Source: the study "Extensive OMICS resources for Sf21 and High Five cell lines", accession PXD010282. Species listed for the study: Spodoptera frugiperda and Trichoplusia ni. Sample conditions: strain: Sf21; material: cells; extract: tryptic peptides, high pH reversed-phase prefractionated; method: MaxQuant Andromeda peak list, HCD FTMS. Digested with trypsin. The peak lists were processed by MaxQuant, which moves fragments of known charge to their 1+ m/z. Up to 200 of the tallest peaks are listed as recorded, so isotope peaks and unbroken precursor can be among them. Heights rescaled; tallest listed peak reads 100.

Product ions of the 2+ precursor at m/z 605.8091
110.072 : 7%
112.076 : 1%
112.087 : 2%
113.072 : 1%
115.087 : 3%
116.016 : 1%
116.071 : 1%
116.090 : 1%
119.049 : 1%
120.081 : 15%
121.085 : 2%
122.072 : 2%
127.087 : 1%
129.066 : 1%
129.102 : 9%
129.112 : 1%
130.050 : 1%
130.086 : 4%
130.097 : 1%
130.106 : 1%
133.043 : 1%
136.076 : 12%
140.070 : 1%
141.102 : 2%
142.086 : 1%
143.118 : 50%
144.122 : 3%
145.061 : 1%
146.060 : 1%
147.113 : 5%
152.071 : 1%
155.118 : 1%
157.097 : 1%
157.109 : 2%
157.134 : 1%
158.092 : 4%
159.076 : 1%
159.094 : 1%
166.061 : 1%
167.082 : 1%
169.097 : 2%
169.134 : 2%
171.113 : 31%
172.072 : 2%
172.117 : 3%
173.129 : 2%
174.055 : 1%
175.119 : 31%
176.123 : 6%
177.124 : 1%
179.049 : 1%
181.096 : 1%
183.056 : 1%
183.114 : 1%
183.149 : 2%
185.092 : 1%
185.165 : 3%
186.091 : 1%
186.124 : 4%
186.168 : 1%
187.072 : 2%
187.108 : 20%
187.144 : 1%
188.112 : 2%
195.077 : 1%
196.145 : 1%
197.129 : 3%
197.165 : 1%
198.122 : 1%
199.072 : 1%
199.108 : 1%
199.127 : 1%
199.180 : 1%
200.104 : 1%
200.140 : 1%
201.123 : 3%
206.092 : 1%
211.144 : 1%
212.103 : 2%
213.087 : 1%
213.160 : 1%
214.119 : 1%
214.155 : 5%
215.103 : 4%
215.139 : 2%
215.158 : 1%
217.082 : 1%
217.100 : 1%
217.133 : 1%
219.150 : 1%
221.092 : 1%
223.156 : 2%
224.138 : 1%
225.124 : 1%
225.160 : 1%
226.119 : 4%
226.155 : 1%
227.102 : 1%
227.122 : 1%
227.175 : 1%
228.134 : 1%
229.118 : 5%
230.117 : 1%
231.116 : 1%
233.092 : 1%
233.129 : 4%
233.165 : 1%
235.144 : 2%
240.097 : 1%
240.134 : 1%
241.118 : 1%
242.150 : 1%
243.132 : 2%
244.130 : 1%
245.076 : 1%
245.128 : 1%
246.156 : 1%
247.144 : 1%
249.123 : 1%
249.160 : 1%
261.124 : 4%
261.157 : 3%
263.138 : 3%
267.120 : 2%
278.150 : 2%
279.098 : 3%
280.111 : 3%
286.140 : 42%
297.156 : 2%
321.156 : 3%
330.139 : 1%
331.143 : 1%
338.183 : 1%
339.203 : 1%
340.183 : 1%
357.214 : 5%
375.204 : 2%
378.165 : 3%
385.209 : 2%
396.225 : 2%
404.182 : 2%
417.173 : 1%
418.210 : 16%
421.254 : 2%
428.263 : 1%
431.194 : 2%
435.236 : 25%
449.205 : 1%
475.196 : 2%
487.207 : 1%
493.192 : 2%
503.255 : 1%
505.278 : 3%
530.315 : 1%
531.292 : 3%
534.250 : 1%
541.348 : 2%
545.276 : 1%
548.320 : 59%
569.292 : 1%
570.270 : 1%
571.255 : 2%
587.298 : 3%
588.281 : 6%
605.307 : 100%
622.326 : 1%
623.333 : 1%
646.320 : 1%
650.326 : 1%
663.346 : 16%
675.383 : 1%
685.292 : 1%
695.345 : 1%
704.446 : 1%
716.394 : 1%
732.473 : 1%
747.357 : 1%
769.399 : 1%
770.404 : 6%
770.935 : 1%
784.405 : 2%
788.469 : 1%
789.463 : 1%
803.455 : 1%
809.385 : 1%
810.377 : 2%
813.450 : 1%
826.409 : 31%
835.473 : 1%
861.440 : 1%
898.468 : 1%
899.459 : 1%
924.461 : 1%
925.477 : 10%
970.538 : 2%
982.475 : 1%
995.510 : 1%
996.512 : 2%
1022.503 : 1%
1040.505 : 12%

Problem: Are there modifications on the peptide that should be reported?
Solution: No, none to report.

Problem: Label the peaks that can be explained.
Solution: 175.119 y1+ +R, 338.183 y2+ +Y, 435.236 y3+ +P, 548.320 y4+ +I, 663.346 y5+ +D, 826.409 y6+ +Y, 925.477 y7+ +V, 1040.505 y8+ +D, 171.113 b2+ +GL, 286.140 b3+ +D, 385.209 b4+ +V, 157.109 y1-H2O+, 158.092 y1-NH3+, 321.156 y2-NH3+, 418.210 y3-NH3+, 531.292 y4-NH3+, 646.320 y5-NH3+, 809.385 y6-NH3+, 1022.503 y8-H2O+, 143.118 a2+, 357.214 a4+, 183.149 IP-CO internal, 187.108 DV-CO internal, 201.123 LD-CO internal, 211.144 IP internal, 215.103 DV internal, 229.118 LD internal, 233.129 PY-CO internal, 235.144 VY-CO internal, 261.124 PY internal, 263.138 VY internal, 279.098 YD internal, 378.165 DVY internal, 493.192 DVYD internal, 112.087 immonium R-NH3, 129.112 immonium R, 136.076 immonium Y, 144.122 a2+ isotope, 159.094 y1-NH3+ isotope, 172.117 b2+ isotope, 176.123 y1+ isotope, 188.112 DV-CO internal isotope

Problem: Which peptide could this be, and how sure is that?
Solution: GLDVYDIPYR [secure, 99%]

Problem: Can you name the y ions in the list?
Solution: y1, y2, y3, y4, y5, y6, y7 and y8.

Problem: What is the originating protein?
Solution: ATP-dependent RNA helicase (LOC118277479, A0A9R0DG59, Spodoptera frugiperda), residues 261 to 270 (shared; other genes: 1).

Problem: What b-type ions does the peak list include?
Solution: b2, b3 and b4.